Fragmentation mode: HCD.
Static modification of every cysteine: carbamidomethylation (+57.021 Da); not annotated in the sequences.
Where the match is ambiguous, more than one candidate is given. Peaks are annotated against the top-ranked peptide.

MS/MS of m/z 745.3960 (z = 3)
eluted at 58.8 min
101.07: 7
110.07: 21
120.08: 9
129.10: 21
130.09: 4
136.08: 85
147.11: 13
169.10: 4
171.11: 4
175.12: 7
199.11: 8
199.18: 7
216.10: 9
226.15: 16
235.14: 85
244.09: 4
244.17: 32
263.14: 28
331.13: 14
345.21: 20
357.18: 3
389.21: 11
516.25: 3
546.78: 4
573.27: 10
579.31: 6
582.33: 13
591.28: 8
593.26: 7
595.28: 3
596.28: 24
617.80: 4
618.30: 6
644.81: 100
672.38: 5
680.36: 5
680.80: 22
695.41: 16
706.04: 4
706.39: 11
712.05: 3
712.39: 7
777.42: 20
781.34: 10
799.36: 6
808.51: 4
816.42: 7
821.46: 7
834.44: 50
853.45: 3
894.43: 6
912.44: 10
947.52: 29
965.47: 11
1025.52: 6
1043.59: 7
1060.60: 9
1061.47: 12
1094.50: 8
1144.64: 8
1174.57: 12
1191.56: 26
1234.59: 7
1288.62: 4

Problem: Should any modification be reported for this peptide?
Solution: Modifications to report: none.

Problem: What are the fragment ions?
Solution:
101.07 imm Q
129.10 y1-H2O
130.09 y1-NH3
136.08 imm Y
147.11 y1
171.11 int(LG)
199.11 int(PT)
216.10 int(SQ)
226.15 y2-H2O
235.14 a2
244.09 int(QD)
244.17 y2
263.14 b2
331.13 int(SQD)
345.21 y3
357.18 int(DQL)
389.21 y7²⁺
579.31 y5
582.33 int(PKDQL)
593.26 b5
680.36 y6
695.41 int(PKDQLL)
777.42 y7
816.42 y8-H2O
821.46 y15²⁺
834.44 y8
947.52 y9
1043.59 y10-NH3
1060.60 y10
1174.57 b10

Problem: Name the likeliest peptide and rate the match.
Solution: YVSQDPKDQLLLGPTYATPK
Match confidence: very high, 99%
Could also be: none found

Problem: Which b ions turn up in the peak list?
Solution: b2, b5 and b10.

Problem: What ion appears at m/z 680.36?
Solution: For m/z 680.36, the assignment is y6: the last 6 residues (TYATPK), charge 1+.

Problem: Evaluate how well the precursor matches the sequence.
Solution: The error is +1.4 ppm relative to the theoretical m/z of 745.3950.

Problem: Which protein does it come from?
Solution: Trifunctional enzyme subunit beta, mitochondrial (HADHB, P55084), residues 342 to 361.